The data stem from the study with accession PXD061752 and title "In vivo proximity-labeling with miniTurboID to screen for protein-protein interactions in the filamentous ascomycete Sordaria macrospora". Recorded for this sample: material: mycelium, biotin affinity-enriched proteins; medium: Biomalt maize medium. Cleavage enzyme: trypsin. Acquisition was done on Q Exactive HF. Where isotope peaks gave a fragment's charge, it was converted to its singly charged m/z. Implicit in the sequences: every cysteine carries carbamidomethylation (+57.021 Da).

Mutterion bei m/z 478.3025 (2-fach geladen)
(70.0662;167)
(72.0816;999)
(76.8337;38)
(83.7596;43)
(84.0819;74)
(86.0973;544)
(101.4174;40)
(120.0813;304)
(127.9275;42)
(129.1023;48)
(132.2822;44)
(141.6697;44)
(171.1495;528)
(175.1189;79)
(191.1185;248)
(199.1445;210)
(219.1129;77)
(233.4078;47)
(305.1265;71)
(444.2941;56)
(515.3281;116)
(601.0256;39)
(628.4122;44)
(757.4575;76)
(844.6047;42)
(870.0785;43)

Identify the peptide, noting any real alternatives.
VVELAGVLR (prob. 0.99)

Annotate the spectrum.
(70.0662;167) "?"
(72.0816;999) "imm V"
(76.8337;38) "?"
(83.7596;43) "?"
(84.0819;74) "?"
(86.0973;544) "imm L/I"
(101.4174;40) "?"
(120.0813;304) "?"
(127.9275;42) "?"
(129.1023;48) "?"
(132.2822;44) "?"
(141.6697;44) "?"
(171.1495;528) "a2"
(175.1189;79) "y1"
(191.1185;248) "?"
(199.1445;210) "b2"
(219.1129;77) "?"
(233.4078;47) "?"
(305.1265;71) "?"
(444.2941;56) "y4"
(515.3281;116) "y5"
(601.0256;39) "?"
(628.4122;44) "y6"
(757.4575;76) "y7"
(844.6047;42) "?"
(870.0785;43) "?"

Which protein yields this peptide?
Uncharacterized protein (SMACR_09052, A0A8S8ZI21), residues 628 to 636.

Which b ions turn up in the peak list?
b2.

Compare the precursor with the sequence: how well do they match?
Expected m/z 478.3004; deviation +4.4 ppm.